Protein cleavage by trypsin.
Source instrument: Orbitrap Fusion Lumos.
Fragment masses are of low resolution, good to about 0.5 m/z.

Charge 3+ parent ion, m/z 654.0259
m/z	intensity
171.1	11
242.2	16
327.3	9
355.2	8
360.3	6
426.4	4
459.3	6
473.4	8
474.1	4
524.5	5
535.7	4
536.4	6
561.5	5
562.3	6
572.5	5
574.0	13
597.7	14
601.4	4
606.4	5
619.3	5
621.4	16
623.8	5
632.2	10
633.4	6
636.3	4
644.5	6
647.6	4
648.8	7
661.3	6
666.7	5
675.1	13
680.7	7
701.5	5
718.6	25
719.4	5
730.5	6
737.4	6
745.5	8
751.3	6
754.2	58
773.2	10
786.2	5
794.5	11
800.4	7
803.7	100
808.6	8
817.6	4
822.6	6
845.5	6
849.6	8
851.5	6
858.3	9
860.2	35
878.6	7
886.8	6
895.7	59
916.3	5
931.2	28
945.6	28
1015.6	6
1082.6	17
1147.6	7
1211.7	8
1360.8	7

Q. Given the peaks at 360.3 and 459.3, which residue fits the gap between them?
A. Between the peaks lies a gap of 99.0, matching valine (V), for which the residue mass is 99.1.

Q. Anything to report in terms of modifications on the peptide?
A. No, none to report.

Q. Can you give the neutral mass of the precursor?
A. The m/z less the proton mass (1.00728), all multiplied by 3, is 1959.056 Da.

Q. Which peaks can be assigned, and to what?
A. 803.7 y14++, 895.7 y16++, 754.2 y13++, 860.2 y15++, 945.6 y8, 931.2 y17++, 718.6 y12++, 1082.6 y9, 242.2 b3, 621.4 b12++, 597.7 y16+++ or y10-H2O++, 574.0 y15+++, 675.1 y11++, 171.1 b2, 794.5 y14-H2O++, 327.3 a4, 858.3 b16++, 1211.7 y10, 355.2 b4, 878.6 b9, 459.3 y4, 1015.6 b10, 751.3 b14++, 360.3 y3, 701.5 y6-H2O, 606.4 y10++

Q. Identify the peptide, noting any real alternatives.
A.
1. VAAIVASHEHPEFIVNVK	high, 99%